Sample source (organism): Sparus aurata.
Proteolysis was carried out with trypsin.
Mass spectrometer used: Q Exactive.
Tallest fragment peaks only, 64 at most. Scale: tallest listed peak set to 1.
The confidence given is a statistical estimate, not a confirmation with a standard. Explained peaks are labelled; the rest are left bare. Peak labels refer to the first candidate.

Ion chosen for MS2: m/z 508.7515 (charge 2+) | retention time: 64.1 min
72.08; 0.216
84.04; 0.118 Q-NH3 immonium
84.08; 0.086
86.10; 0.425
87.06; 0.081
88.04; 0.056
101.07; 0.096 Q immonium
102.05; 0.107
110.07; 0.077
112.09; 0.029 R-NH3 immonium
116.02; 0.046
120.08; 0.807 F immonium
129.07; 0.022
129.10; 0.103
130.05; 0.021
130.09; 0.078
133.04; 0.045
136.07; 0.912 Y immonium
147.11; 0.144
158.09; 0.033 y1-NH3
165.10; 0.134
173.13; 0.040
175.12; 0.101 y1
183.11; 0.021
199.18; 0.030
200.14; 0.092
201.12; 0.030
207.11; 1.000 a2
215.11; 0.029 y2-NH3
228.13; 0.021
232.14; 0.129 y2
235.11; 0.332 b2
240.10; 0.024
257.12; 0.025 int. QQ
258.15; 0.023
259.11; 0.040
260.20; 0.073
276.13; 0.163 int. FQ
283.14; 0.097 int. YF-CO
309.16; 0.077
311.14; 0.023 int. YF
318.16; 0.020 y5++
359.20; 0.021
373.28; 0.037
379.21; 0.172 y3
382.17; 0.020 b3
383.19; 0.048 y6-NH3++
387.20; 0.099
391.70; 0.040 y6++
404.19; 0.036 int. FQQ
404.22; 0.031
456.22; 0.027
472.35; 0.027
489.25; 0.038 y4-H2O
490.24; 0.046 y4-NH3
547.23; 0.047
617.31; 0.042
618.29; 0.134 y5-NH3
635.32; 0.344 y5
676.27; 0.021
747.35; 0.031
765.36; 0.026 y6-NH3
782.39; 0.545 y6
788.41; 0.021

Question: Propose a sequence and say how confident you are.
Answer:
#1 AYFQQFGR (99%)

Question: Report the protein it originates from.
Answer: GDP-L-fucose synthase (GFUS, A0A671VRG1), residues 209 to 216.

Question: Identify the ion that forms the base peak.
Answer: m/z 207.11 = a2; the first 2 residues (AY), charge 1+, minus CO.

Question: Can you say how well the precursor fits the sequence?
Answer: The calculated m/z comes out at 508.7511, for an error of +0.9 ppm.